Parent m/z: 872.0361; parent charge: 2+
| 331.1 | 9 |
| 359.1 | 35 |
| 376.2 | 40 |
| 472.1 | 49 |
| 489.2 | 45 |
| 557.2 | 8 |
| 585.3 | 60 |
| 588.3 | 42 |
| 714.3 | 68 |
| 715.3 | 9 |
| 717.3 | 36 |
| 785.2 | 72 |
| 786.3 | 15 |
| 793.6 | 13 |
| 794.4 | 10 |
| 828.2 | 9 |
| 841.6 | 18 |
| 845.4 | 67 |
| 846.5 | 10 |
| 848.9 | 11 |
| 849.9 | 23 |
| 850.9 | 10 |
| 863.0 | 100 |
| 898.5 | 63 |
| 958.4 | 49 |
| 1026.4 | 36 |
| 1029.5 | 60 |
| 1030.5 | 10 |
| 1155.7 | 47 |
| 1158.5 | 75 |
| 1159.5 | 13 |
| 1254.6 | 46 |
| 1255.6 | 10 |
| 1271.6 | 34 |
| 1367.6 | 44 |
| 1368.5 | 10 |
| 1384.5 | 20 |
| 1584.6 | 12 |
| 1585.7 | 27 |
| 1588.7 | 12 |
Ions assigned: a1 = 331.1, b1 = 359.1, y1 = 376.2, b2 = 472.1, y2 = 489.2, a3 = 557.2, b3 = 585.3, y3 = 588.3, b4 = 714.3, b4 13C = 715.3, y4 = 717.3, b5 = 785.2, b5 13C = 786.3, y5 = 845.4, y5 13C = 846.5, prec-H2O^2 = 863.0, b6 = 898.5, y6 = 958.4, b7 = 1026.4, y7 = 1029.5, y7 13C = 1030.5, y8 = 1158.5, y8 13C = 1159.5, b9 = 1254.6, b9 13C = 1255.6, y9 = 1271.6, b10 = 1367.6, b10 13C = 1368.5, y10 = 1384.5
Proposed peptide: (+229.16)-ELIEALQEVLK(+229.16) - 99%
PTMs: a TMT 6/10/11-plex tag on the N-terminus and a TMT 6/10/11-plex tag on K11
Formula: C74[13C]8H141N15[15N]2O23
Theoretical neutral mass: 1742.0595 Da
Error: -1.1 ppm
Matched intensity: 86%
Residues the ladder does not order: none

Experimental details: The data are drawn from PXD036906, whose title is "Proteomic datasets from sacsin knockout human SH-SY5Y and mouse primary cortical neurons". The sample is from Mus musculus. Peptides were produced with trypsin as the protease. Note that fragmentation was by CID. Low-resolution MS/MS; allow 0.5 m/z on fragment masses.